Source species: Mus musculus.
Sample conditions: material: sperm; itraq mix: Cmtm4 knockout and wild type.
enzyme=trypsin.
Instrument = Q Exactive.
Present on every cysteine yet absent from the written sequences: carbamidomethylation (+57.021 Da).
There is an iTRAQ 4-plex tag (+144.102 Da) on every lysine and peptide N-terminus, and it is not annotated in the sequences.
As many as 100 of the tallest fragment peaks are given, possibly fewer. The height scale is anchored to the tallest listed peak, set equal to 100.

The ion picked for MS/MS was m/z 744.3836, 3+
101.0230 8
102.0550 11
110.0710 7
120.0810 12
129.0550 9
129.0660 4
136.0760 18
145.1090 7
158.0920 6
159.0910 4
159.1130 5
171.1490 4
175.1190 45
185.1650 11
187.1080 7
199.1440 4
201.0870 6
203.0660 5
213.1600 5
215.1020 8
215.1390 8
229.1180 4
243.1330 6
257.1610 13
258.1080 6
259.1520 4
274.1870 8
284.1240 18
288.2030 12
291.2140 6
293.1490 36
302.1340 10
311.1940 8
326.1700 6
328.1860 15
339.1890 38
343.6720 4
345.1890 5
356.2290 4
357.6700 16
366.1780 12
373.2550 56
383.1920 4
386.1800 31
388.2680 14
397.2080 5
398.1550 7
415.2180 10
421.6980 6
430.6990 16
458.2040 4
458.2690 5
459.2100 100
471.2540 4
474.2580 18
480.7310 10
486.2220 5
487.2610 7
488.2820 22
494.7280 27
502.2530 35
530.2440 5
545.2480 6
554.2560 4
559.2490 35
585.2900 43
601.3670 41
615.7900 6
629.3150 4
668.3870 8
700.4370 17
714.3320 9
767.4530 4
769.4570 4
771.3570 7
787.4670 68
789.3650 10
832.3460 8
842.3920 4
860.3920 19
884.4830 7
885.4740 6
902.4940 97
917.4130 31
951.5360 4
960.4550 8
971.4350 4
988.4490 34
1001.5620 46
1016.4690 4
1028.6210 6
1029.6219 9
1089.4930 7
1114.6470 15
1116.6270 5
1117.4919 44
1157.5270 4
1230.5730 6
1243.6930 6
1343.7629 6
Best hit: AGPLAGGVTTFVALYDYESR
Assignment confidence: very likely, 90%
PTMs: only the fixed ones; Calculated mass: 2230.1392 Da; Precursor error: -4.6 ppm; Bonds covered: 7 of 19; From protein: Proto-oncogene tyrosine-protein kinase Src (Src, P05480); Protein positions: 78-97; Organism: Mus musculus; Neutral mass: 2230.129 Da; Order not fixed by the main ion series: A1-G7, T9-F11, A13-L14, Y15-D16, Y17-S19
Fragment ions: 102.0550: imm. E, 120.0810: imm. F, 136.0760: imm. Y, 145.1090: whole tag, 158.0920: y1-NH3, 175.1190: y1, 554.2560: y4, 668.3870: b7, 767.4530: b8, 832.3460: y6, 951.5360: b10-H2O, 1016.4690: y8, 1116.6270: b11